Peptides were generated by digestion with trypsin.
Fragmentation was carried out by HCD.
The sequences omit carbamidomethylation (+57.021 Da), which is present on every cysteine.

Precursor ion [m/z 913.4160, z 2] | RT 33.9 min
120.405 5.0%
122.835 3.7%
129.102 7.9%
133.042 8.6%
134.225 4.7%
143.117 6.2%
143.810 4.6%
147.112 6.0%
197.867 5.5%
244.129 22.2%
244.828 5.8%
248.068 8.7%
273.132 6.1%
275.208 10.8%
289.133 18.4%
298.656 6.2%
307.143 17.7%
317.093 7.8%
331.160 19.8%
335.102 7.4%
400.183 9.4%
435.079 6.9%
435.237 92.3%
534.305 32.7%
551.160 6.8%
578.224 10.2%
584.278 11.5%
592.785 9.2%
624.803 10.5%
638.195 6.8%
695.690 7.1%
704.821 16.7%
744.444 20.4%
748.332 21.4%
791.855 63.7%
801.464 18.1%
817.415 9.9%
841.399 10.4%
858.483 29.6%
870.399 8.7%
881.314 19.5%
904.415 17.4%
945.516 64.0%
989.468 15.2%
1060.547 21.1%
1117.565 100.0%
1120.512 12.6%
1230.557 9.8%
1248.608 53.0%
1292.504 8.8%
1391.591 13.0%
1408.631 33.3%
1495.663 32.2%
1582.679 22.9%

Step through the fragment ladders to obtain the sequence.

Charge 2+ and m/z 913.4160 put the neutral mass of the precursor at 1824.817 Da.

y ladder as read from the C-terminus, with water plus a proton (19.018) as the base:
y1 147.112: +128.094 = K
y2 275.208: +128.096 = K
y3 435.237: +160.029 = C(+57.02)
y4 534.305: +99.068 = V
y6 744.444: +210.139 = a gap that fits L/I + P (order open)
y7 801.464: +57.020 = G
y8 858.483: +57.019 = G
y9 945.516: +87.033 = S
y10 1060.547: +115.031 = D
y11 1117.565: +57.018 = G
y12 1248.608: +131.043 = M
y13 1408.631: +160.023 = C(+57.02)
y14 1495.663: +87.032 = S
y15 1582.679: +87.016 = S
Whole peptide (MH+) minus the last y ion: 243.15 = a gap that fits R + S (order open)

b series | from N-terminus | start H+ (1.007):
b(n) 244.129: +243.122 = a gap that fits D + K, or R + S (order open)
b(n) 331.160: +87.031 = S
b(n) 578.224: +247.064 = a gap that fits C(+57.02) + S (order open)
b(n) 881.314: +303.090 = residues not identified by this step
b(n) 1391.591: +510.277 = residues not identified by this step
From: last b ion; to: whole peptide (MH+ - H2O); difference: 416.22 = residues not identified by this step

Combined: {243.122}SSCMGDSGG{210.139}VCKK. These steps give only the mass of each gap.

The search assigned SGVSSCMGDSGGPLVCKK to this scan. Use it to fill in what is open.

243.122: SGV, 243.122 by calculation
210.139: PL, 210.137 by calculation
Total: 1824.817 Da calculated, 1824.817 Da from the precursor.

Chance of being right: 0.99
Assignments:
147.112 y1
275.208 y2
435.237 y3
534.305 y4
744.444 y6
801.464 y7
858.483 y8
945.516 y9
1060.547 y10
1117.565 y11
1248.608 y12
624.803 y12^2+
1408.631 y13
704.821 y13^2+
1495.663 y14
748.332 y14^2+
1582.679 y15
791.855 y15^2+
841.399 y16^2+
244.129 b3
331.160 b4
578.224 b6
881.314 b9
1292.504 b14
1391.591 b15
129.102 y1-H2O
400.183 b5-H2O
904.415 prec-H2O^2+
248.068 SC internal
289.133 CK internal
317.093 SSC-H2O internal
335.102 SSC internal
133.042 imm(C(cam))